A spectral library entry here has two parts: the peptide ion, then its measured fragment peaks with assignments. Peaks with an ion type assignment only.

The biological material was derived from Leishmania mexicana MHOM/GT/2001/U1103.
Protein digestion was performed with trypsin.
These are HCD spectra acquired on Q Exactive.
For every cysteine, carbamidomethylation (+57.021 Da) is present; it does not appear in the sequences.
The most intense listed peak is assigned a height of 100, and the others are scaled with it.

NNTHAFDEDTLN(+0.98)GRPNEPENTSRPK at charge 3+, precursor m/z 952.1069
181.109	14 [internal-HA-CO]
209.103	41 [internal-HA]
211.119	14 [internal-TH-CO]
212.066	24 [b2-NH3]
221.103	7 [internal-TH-H2O]
229.093	68 [b2]
239.114	25 [internal-TH]
244.165	17 [y2]
310.151	16 [internal-THA]
312.130	25 [b3-H2O]
313.115	17 [b3-NH3]
330.141	18 [b3]
341.146	14 [internal-PNE]
439.205	24 [a4]
449.188	20 [b4-H2O]
450.173	24 [b4-NH3]
467.200	48 [b4]
471.199	7 [internal-HAFD]
510.241	20 [a5]
521.213	21 [b5-NH3]
538.238	37 [b5]
702.387	19 [y6]
741.376	100 [y13²⁺]
855.431	6 [y15²⁺]
897.444	13 [y16-NH3²⁺]
905.957	34 [y16²⁺]
911.466	7 [y8-NH3]
928.486	61 [y8]
946.426	6 [precursor-NH3³⁺]
963.464	13 [y17²⁺]
1019.470	12 [y18-NH3²⁺]
1027.991	16 [y18²⁺]
1028.496	30 [y18²⁺+i]
1085.507	8 [y19²⁺]
1150.521	19 [y20-NH3²⁺]
1159.033	31 [y20²⁺]
1186.046	13 [y21-NH3²⁺]
1194.565	47 [y21²⁺]
1195.061	86 [y21²⁺+i]
1263.100	11 [y22²⁺]
1268.615	50 [y11]
Estimated probability: 98%